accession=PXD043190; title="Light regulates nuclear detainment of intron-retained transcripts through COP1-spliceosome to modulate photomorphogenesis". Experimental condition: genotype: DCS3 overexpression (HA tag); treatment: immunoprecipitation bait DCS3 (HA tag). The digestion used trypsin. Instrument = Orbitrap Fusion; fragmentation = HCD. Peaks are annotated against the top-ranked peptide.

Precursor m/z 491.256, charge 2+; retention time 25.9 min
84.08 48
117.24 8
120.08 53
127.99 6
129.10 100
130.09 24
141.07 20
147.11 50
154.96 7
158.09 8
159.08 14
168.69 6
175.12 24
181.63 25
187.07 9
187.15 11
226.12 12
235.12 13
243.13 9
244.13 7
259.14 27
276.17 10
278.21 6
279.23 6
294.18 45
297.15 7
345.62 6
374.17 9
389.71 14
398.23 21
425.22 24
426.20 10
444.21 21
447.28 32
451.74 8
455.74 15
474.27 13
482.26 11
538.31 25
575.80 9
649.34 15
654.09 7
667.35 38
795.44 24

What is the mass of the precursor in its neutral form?
980.497 Da, from (m/z − 1.00728) × 2.

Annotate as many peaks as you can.
147.11 y1+ +K
294.18 y2+ +F
425.22 y3+ +M
538.31 y4+ +I
667.35 y5+ +E
795.44 y6+ +K
398.23 y6++
455.74 y7++ +D
187.07 b2+ +AD
444.21 b4+ +KE
129.10 y1-H2O+
130.09 y1-NH3+
649.34 y5-H2O+
389.71 y6-NH3++
297.15 b3-H2O+
426.20 b4-H2O+
159.08 a2+
243.13 int. EI
244.13 int. DK
374.17 int. EIM
84.08 imm K-NH3
120.08 imm F

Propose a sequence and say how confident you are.
ADKEIMFK - secure, 99%

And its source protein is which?
At2g36290 (At2g36290, Q84VY8), residues 273 to 280 (shared; other genes: 2).

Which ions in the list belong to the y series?
y1, y2, y3, y4, y5, y6 and y7.